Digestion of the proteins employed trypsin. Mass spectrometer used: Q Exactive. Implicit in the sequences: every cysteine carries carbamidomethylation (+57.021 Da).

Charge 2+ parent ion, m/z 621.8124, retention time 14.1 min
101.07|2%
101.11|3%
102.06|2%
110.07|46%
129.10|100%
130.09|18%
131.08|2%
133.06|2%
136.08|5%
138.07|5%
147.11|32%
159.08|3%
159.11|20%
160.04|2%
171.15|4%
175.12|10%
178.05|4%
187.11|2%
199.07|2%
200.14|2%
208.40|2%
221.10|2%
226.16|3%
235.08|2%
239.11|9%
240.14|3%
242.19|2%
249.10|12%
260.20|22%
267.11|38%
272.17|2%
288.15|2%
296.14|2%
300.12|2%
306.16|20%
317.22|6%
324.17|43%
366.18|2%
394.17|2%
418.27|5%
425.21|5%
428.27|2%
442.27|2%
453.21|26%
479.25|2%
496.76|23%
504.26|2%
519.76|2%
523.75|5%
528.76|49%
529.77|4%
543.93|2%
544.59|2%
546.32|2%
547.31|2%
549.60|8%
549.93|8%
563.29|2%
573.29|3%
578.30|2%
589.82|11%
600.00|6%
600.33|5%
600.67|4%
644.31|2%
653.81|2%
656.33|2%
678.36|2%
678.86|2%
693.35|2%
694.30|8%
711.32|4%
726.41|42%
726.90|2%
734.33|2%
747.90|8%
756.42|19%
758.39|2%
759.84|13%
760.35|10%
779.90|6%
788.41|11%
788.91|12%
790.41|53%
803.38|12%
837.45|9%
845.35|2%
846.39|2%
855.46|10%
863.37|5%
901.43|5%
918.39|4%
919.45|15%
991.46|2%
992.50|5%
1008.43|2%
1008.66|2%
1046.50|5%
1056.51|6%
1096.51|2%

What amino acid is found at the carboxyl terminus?
It is lysine (K).

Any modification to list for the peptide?
Yes, it bears oxidation on M6.

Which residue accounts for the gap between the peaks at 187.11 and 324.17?
With a residue mass of 137.06, histidine (H) matches the gap of 137.06.

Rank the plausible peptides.
SVHEPM(+15.99)QTGLK, 99%

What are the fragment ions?
- y1-H2O, 129.10
- y7, 790.41
- y9(2+), 528.76
- imm H, 110.07
- b3, 324.17
- y7-CH4SO, 726.41
- internal HE, 267.11
- y1, 147.11
- b4, 453.21
- y9-CH4SO(2+), 496.76
- y2, 260.20
- b3-H2O, 306.16
- a2, 159.11
- y1-NH3, 130.09
- y8, 919.45
- internal HE-H2O, 249.10
- y8-CH4SO, 855.46
- internal HE-CO, 239.11
- y3, 317.22
- y9, 1056.51
- a4, 425.21
- y4, 418.27
- imm K, 101.11
- internal TG, 159.08
- b2, 187.11
- imm E, 102.06
- imm Q, 101.07
- internal VHE, 366.18
- internal TG-CO, 131.08
- y5, 546.32
- b10, 1096.51
- y2-H2O, 242.19
- y9-H2O(2+), 519.76